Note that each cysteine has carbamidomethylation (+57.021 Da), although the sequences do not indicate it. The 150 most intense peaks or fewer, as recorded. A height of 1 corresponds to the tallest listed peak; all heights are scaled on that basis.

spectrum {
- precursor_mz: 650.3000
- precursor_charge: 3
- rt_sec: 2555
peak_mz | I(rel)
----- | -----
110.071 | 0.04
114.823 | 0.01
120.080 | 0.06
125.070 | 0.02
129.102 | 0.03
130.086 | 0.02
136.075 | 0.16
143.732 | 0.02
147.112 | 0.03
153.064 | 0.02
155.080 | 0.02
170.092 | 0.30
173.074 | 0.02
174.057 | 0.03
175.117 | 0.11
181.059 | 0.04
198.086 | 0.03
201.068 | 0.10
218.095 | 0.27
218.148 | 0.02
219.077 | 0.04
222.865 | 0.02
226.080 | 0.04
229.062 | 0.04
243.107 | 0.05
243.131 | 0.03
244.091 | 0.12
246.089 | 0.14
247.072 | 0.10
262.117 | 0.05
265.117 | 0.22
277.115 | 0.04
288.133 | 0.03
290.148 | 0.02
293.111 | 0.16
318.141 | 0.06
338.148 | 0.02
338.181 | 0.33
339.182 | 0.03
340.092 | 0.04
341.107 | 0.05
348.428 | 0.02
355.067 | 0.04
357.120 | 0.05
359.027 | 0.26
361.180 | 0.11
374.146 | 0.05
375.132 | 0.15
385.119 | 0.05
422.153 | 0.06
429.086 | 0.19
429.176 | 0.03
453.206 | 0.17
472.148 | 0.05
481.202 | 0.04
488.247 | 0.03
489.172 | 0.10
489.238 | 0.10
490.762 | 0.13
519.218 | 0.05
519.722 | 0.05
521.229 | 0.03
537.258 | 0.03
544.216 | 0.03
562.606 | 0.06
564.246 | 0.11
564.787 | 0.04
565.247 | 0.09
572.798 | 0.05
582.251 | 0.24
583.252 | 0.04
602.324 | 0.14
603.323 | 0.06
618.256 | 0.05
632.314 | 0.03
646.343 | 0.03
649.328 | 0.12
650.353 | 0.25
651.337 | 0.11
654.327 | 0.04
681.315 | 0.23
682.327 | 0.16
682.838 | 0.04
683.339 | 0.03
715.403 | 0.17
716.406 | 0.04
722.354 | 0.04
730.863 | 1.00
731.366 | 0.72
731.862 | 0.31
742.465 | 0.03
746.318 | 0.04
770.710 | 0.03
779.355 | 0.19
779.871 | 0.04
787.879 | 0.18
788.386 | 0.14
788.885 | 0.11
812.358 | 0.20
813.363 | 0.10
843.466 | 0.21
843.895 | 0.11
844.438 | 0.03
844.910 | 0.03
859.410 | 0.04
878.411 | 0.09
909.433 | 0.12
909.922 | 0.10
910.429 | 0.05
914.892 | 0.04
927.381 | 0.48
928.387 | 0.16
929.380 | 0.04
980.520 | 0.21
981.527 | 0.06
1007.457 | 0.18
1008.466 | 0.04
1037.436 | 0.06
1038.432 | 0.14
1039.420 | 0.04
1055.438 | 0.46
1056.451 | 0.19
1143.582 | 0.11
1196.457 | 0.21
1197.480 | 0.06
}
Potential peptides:
* MDQNPGYYHQLLQGER (secure, 99%)
Chemical formula: C84H125N25O27S; Calculated monoisotopic mass: 1947.8897 Da; Protein's organism: Homo sapiens; Observed mass: 1947.878 Da
Interpreted peaks:
730.86  y12++
731.37  y12++ 13C
731.86  y12++ 13C2
980.52  y8
843.47  y7
787.88  y13++
715.40  y6
136.08  Imm-Y
682.33  y11++
375.13  b3
602.32  y5
788.39  y13++ 13C
490.76  y8++
909.43  y15++
361.18  y3
1143.58  y9
175.12  y1
788.89  y13++ 13C2
489.24  y4
247.07  b2
489.17  b4
981.53  y8 13C
318.14  int. PGY
603.32  y5 13C
472.15  b4-NH3
357.12  b3-H2O
722.35  y12-NH3++
229.06  b2-H2O
481.20  int. PGYY
716.41  y6 13C
219.08  a2
110.07  Imm-H
746.32  int. PGYYHQ

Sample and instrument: Derived from Homo sapiens. Fragmentation was done with HCD.